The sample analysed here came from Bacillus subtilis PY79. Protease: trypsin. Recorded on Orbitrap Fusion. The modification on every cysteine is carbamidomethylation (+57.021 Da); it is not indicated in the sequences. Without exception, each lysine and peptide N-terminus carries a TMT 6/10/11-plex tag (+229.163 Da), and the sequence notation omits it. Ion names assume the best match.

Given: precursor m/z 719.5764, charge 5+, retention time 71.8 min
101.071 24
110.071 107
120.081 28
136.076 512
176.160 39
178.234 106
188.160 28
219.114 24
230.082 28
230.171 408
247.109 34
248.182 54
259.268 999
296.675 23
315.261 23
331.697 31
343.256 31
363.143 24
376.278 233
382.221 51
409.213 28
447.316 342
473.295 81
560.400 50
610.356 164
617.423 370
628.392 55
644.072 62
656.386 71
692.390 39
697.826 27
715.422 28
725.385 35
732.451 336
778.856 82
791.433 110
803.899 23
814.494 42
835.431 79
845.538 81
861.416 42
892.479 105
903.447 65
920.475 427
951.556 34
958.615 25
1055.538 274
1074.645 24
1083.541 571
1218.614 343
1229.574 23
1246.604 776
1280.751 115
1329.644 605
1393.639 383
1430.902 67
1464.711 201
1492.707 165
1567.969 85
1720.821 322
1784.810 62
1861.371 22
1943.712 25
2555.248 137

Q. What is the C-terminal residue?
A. That is lysine (K).

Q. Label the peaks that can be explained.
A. {"b7": 1246.60, "b8-CH4SO": 1329.64, "b6": 1083.54, "imm Y": 136.08, "b5": 920.48, "whole tag": 230.17, "b8": 1393.64, "y4": 617.42, "a7": 1218.61, "y2": 447.32, "y5": 732.45, "b11-CH4SO": 1720.82, "a6": 1055.54, "y1": 376.28, "b9-CH4SO": 1492.71, "HKD internal": 610.36, "b4": 791.43, "imm H": 110.07, "a5": 892.48, "y10": 1567.97, "b9(2+)": 778.86, "KD internal": 473.30, "y6": 845.54, "y9": 1430.90, "b5-NH3": 903.45, "b11": 1784.81, "y3": 560.40, "b3(2+)": 331.70, "imm F": 120.08, "y5-NH3": 715.42, "y7": 958.62, "imm Q": 101.07, "b7-NH3": 1229.57}

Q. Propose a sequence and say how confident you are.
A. RFEEEYYM(+15.99)YLDQNHKDLLDGIAK
How sure: 99%
Other candidates: none close

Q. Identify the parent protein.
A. ATP synthase subunit alpha (atpA, P37808), residues 455 to 477.